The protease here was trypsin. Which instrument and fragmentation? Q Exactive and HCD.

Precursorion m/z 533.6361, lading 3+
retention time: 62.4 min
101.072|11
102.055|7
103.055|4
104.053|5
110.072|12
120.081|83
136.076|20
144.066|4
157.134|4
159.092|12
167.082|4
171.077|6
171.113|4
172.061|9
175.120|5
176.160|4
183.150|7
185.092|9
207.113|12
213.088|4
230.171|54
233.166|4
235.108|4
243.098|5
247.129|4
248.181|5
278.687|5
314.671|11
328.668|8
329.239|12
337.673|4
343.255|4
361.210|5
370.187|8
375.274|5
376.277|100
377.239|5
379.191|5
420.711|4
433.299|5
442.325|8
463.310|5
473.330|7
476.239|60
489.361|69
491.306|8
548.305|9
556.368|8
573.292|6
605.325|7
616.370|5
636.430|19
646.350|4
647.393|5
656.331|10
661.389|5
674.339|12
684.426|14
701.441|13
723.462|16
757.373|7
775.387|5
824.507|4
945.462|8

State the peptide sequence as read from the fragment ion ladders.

At charge 3+, a precursor m/z of 533.6361 gives a neutral mass of 1597.886 Da.

Stepping through the y ions from the C-terminus, beginning from water plus a proton (19.018):
y1 376.277: +357.259 = K(+229.16)
y2 489.361: +113.084 = L/I
y3 636.430: +147.069 = F
y4 723.462: +87.032 = S
y5 824.507: +101.045 = T
The last y ion falls 774.39 short of MH+, which corresponds to an unresolved gap

b ladder from the N-terminus, baseline proton = 1.007:
b1 361.210: +360.203 = M with the terminal +229.16
b2 476.239: +115.029 = D
b3 573.292: +97.053 = P
b4 674.339: +101.047 = T
b5 775.387: +101.048 = T

This spectrum was matched to (+229.16)-MDPTTTSFLK(+229.16), which has a computed mass of 1597.879 Da. The steps do not tell L from I, so the letters chosen there are not shown by the ladders.

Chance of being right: 0.99
What each peak is: 104.053 -> Imm-M | 120.081 -> Imm-F | 185.092 -> internal-DP-CO | 207.113 -> internal-SF-CO | 213.088 -> internal-DP | 230.171 -> tag ion | 235.108 -> internal-SF | 361.210 -> b1 | 376.277 -> y1 | 476.239 -> b2 | 489.361 -> y2 | 573.292 -> b3 | 636.430 -> y3 | 656.331 -> b4-H2O | 674.339 -> b4 | 723.462 -> y4 | 757.373 -> b5-H2O | 775.387 -> b5 | 824.507 -> y5 | 945.462 -> b7-H2O